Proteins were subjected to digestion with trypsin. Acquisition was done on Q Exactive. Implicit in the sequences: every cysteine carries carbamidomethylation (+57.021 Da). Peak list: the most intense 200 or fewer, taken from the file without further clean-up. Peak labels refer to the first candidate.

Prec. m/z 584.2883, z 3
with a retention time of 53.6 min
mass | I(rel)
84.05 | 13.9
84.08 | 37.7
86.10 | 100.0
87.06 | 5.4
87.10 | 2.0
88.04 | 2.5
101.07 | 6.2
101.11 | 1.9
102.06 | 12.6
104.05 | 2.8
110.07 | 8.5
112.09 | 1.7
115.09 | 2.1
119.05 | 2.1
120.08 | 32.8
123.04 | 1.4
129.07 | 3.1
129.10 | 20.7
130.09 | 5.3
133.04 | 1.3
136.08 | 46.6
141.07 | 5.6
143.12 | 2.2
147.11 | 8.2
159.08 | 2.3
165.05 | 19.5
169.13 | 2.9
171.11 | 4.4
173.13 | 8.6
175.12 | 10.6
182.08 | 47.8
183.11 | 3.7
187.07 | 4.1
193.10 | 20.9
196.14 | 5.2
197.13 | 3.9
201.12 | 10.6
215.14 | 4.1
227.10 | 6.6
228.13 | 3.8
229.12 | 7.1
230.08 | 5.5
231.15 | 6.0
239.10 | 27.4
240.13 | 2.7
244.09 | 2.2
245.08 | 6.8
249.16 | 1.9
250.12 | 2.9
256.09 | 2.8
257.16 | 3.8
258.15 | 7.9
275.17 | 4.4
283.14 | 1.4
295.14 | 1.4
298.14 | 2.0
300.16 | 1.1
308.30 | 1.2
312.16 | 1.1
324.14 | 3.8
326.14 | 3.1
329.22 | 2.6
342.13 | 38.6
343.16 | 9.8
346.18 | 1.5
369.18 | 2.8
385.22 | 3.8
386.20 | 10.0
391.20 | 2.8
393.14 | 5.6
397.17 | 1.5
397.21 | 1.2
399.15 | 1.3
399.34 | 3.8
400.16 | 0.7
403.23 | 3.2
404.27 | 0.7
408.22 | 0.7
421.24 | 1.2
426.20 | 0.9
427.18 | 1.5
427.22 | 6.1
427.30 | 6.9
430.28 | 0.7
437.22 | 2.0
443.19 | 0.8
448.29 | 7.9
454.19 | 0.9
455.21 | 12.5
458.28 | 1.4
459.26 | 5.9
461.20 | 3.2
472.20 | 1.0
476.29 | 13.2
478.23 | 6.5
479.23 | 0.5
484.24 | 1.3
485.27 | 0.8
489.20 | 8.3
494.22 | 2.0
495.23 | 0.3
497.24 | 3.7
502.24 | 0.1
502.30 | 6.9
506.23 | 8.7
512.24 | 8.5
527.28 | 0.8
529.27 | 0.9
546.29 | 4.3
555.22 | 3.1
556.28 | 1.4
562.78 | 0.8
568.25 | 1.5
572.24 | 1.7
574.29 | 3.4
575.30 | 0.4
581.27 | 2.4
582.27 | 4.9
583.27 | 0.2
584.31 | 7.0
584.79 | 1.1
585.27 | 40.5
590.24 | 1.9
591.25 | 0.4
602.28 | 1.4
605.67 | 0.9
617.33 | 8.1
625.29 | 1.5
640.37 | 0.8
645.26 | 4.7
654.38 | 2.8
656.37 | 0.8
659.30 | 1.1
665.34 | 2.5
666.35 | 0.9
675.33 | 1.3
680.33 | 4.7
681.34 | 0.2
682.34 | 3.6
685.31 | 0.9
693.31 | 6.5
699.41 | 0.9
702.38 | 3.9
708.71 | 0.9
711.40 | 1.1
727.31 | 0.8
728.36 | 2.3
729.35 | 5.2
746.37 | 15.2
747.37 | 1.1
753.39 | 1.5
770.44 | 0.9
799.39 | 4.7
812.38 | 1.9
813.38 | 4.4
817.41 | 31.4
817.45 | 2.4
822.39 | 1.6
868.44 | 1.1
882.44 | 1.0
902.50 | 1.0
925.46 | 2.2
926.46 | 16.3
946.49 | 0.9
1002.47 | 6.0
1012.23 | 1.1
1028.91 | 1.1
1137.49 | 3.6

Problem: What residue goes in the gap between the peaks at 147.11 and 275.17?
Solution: Delta = 128.06; match: glutamine (Q) (residue mass 128.06).

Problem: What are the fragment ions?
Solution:
m/z 147.11: y1 +K
m/z 275.17: y2 +Q
m/z 403.23: y3 +Q
m/z 502.30: y4 +V
m/z 617.33: y5 +D
m/z 746.37: y6 +E
m/z 946.49: y8 +SI
m/z 229.12: b2 +ID
m/z 343.16: b3 +N
m/z 506.23: b4 +Y
m/z 129.10: y1-H2O
m/z 130.09: y1-NH3
m/z 257.16: y2-H2O
m/z 258.15: y2-NH3
m/z 385.22: y3-H2O
m/z 386.20: y3-NH3
m/z 485.27: y4-NH3
m/z 728.36: y6-H2O
m/z 729.35: y6-NH3
m/z 326.14: b3-NH3
m/z 489.20: b4-NH3
m/z 602.28: b5-NH3
m/z 659.30: b6-NH3
m/z 201.12: a2
m/z 478.23: a4
m/z 300.16: internal IGE
m/z 391.20: internal NYI
m/z 393.14: internal DNY
m/z 472.20: internal EDVQ
m/z 84.05: immonium E-H2O
m/z 84.08: immonium K-NH3
m/z 86.10: immonium L/I
m/z 87.06: immonium N
m/z 88.04: immonium D
m/z 101.07: immonium Q
m/z 101.11: immonium K
m/z 102.06: immonium E
m/z 136.08: immonium Y
m/z 87.10: immonium L/I M+1
m/z 479.23: a4 M+1
m/z 747.37: y6 M+1

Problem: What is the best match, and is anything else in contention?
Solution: IDNYIGESIEDVQQK, probability 0.99
Likely also present: KVTFPEDLGY/2 at m/z 584.80, with y1 182.08, y2 239.10, b3 329.22, b4 476.29, y6 693.31, b6 702.38, b7 817.41